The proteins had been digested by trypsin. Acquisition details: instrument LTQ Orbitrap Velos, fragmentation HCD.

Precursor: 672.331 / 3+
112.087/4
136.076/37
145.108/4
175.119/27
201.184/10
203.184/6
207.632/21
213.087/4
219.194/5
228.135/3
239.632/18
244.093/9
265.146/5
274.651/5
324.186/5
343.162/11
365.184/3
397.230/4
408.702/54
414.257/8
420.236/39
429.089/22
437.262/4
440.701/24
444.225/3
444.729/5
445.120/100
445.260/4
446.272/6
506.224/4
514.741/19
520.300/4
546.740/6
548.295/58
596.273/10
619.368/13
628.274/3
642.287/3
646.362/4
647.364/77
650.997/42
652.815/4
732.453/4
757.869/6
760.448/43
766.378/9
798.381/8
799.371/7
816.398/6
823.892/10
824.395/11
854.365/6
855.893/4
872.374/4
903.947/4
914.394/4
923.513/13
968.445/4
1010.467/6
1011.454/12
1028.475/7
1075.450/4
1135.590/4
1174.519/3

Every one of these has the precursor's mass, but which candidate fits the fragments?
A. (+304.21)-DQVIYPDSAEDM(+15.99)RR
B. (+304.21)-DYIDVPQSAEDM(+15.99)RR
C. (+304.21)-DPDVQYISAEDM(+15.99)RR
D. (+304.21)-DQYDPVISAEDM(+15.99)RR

Candidate A: (+304.21)-DQVIYPDSAEDM(+15.99)RR. Per candidate, the matched b and y ions number 12 for A, 6 for B, 6 for C and 8 for D.

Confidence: 99%
Annotated peaks: 175.12 [y1], 239.63 [y3++], 440.70 [y7++], 546.74 [y9++], 628.27 [y10++], 798.38 [y13++], 420.24 [b1], 548.30 [b2], 647.36 [b3], 760.45 [b4], 923.51 [b5], 1135.59 [b7], 414.26 [y3-CH4SO], 207.63 [y3-CH4SO++], 816.40 [y7-CH4SO], 408.70 [y7-CH4SO++], 1028.48 [y9-CH4SO], 1075.45 [y9-NH3], 514.74 [y9-CH4SO++], 596.27 [y10-CH4SO++], 766.38 [y13-CH4SO++], 520.30 [a2], 619.37 [a3], 732.45 [a4], 651.00 [precursor-CH4SO+++], 213.09 [PD internal], 228.14 [QV internal], 112.09 [imm. R-NH3], 136.08 [imm. Y]